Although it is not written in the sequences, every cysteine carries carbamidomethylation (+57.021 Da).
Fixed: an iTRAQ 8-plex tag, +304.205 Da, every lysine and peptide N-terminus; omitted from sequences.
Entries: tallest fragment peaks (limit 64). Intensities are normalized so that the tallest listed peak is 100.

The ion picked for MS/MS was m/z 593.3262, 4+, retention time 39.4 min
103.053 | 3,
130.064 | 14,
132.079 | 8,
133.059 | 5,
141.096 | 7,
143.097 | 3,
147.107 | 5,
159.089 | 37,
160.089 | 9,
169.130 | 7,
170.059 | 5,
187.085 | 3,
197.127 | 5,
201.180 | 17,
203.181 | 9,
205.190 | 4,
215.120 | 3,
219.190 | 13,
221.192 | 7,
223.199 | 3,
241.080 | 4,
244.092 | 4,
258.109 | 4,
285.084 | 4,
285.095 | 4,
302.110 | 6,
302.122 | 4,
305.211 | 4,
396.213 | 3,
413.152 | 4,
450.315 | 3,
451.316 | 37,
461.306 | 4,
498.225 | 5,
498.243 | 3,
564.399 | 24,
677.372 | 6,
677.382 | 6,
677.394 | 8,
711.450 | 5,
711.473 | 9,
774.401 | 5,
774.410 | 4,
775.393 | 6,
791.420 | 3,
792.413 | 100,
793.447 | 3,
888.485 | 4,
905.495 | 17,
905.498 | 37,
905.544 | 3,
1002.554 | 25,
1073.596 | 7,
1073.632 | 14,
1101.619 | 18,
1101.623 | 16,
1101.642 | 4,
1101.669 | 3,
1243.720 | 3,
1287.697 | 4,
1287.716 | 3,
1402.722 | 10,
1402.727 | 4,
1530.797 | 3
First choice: RTDDIPVWDQEFLK, 99%
Mods: only the fixed ones
Monoisotopic mass: 2369.2841 Da
Backbone bonds with an ion: 12 of 13
Residues the ladder does not order: T2-D3
Interpreted peaks:
ion	m/z
imm(W)	159.089
internal PV	197.127
internal DQ	244.092
internal QE	258.109
intact tag	305.211
y_1	451.316
b_1	461.306
y_2	564.399
b_3	677.394
y_3	711.473
b_4-H2O	774.401
b_4-NH3	775.393
b_4	792.413
b_5-NH3	888.485
b_5	905.498
b_6	1002.554
b_7	1101.619
b_8	1287.697
b_9	1402.727
b_10	1530.797

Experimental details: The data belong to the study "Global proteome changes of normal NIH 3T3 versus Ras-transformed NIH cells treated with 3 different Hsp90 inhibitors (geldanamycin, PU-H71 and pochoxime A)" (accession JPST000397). The sample derives from Mus musculus. Sample details: material: cultured fibroblast cells; time: 24 h treatment; medium: DMEM with 10% fetal bovine serum; mixed in run: normal NIH-3T3 and Ras-transformed NIH-3T3 cells treated with vehicle (DMSO), geldanamycin, PU-H71 or pochoxime A. The protease here was trypsin. Analysis was carried out on TripleTOF 5600.